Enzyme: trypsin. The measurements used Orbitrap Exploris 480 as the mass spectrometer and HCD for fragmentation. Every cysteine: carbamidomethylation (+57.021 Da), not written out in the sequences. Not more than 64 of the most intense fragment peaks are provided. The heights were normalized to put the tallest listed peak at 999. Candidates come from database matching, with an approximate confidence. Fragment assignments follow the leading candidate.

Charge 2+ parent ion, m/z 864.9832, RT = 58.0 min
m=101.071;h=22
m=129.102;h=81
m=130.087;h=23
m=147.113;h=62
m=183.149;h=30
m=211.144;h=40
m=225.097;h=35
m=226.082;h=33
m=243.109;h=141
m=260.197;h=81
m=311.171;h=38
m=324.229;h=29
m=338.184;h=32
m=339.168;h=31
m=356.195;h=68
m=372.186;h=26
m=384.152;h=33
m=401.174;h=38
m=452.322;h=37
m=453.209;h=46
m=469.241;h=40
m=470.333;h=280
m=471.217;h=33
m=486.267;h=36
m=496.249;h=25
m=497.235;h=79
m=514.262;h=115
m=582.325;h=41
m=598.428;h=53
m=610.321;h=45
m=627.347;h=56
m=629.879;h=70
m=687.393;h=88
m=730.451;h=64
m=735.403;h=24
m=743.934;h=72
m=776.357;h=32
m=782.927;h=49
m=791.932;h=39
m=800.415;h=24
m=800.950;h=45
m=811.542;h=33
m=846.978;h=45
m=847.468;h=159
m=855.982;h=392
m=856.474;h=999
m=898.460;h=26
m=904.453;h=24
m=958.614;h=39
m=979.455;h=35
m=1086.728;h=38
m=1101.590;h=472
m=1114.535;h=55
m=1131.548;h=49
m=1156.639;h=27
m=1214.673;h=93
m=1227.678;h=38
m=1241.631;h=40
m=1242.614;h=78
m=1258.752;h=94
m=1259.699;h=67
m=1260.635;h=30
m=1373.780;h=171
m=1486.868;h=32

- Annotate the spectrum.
  101.071 (a1), 129.102 (y1-H2O), 130.087 (y1-NH3), 147.113 (y1), 183.149 (PI-CO internal), 211.144 (PI internal), 225.097 (b2-H2O), 226.082 (b2-NH3), 243.109 (b2), 260.197 (y2), 324.229 (PIL internal), 338.184 (b3-H2O), 339.168 (b3-NH3), 356.195 (b3), 452.322 (y4-H2O), 453.209 (b4-H2O), 470.333 (y4), 471.217 (b4), 598.428 (y5), 629.879 (y11++), 687.393 (y12++), 743.934 (y13++), 782.927 (b14-H2O++), 791.932 (b14++), 800.950 (y14++), 811.542 (y7), 855.982 (precursor-H2O++), 856.474 (precursor-NH3++), 958.614 (y8), 1131.548 (b10), 1241.631 (b11-H2O), 1242.614 (b11-NH3), 1258.752 (y11), 1373.780 (y12), 1486.868 (y13)

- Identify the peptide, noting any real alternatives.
  QNIN[Deamidated]GDKFNVKPILK (prob. 99%)

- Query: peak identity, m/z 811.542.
  The m/z 811.542 peak is y7, meaning the last 7 residues (NVKPILK), charge 1+.

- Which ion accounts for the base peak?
  Peak at m/z 856.474, assigned precursor-NH3++: the whole peptide after loss of ammonia.